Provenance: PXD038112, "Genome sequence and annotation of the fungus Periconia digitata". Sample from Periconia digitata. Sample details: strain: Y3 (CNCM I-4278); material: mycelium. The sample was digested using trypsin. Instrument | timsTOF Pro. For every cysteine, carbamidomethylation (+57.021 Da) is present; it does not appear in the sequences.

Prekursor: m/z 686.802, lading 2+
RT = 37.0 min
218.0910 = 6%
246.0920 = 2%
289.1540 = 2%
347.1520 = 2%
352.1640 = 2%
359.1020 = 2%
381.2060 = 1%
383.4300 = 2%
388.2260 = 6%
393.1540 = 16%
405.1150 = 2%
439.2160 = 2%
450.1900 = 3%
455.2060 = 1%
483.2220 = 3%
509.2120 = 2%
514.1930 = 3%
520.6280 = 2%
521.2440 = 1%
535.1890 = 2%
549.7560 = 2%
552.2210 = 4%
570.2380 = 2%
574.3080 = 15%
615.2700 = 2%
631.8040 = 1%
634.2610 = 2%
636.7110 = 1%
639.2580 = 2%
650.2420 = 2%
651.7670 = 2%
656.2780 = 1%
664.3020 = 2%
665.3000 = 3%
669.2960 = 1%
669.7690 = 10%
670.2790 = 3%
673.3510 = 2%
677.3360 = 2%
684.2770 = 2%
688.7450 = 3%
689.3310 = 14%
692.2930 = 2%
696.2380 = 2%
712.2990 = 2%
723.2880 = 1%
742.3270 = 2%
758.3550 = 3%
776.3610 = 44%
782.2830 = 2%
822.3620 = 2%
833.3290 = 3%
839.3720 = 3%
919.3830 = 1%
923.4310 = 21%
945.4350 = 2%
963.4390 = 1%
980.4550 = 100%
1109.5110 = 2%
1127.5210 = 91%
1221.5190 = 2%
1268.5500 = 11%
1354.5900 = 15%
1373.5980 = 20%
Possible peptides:
1) NMFGFSDWVGGR (confidence 0.99)
Elemental formula: C62H85N17O17S; Theoretical neutral mass: 1371.6030 Da; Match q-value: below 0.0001; Protein match: Glucose-6-phosphate isomerase (PDIGIT_LOCUS10794, A0A9W4UKJ0); Organism: Periconia digitata; Precursor neutral mass: 1371.589 Da; Order not fixed by the main ion series: N1-M2, V9-R12
Interpreted peaks: 388.2260 y4, 574.3080 y5, 689.3310 y6, 776.3610 y7, 923.4310 y8, 980.4550 y9, 1127.5210 y10, 246.0920 b2, 393.1540 b3, 684.2770 b6, 758.3550 y7-H2O, 963.4390 y9-NH3, 1109.5110 y10-H2O, 782.2830 b7-NH3, 218.0910 a2, 656.2780 a6, 352.1640 int. FGF